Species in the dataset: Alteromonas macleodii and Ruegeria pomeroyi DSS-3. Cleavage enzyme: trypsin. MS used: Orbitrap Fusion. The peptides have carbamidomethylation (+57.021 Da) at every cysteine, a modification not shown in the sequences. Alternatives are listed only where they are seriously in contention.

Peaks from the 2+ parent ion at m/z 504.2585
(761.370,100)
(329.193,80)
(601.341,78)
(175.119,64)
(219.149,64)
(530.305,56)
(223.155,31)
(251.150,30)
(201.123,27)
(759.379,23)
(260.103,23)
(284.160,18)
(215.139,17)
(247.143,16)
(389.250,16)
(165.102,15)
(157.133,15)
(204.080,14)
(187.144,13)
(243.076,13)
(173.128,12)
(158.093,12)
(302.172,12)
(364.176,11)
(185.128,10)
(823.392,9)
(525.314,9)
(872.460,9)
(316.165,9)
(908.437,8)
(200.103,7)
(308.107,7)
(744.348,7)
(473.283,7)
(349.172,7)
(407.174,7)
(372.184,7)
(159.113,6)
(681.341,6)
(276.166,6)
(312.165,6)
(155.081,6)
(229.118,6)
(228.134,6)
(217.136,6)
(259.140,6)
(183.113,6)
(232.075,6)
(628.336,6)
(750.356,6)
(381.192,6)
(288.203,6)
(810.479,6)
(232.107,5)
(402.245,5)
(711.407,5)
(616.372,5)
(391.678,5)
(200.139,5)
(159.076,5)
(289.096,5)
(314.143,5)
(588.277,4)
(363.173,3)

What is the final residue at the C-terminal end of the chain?
That is arginine (R).

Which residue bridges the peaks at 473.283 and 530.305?
Gap: 57.022 | Match: glycine (G) | Residue mass: 57.021

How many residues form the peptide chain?
Length: 9 residues.

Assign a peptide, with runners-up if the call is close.
VFCAGANIR
ID confidence: 99%

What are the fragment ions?
y7 (761.370), y6 (601.341), y1 (175.119), a2 (219.149), y5 (530.305), b2 (247.143), int. CA-CO (204.080), y1-NH3 (158.093), y8 (908.437), int. AGA (200.103), int. FC (308.107), y7-NH3 (744.348), y4 (473.283), b3 (407.174), int. NI (228.134), int. CA (232.075), y7++ (381.192), y2 (288.203), y3 (402.245), int. NI-CO (200.139), int. CAG (289.096), int. AGAN (314.143)

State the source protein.
Enoyl-CoA hydratase/isomerase family protein (SPO3700, Q5LM64, Ruegeria pomeroyi), residues 83 to 91.

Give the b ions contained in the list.
b2 and b3.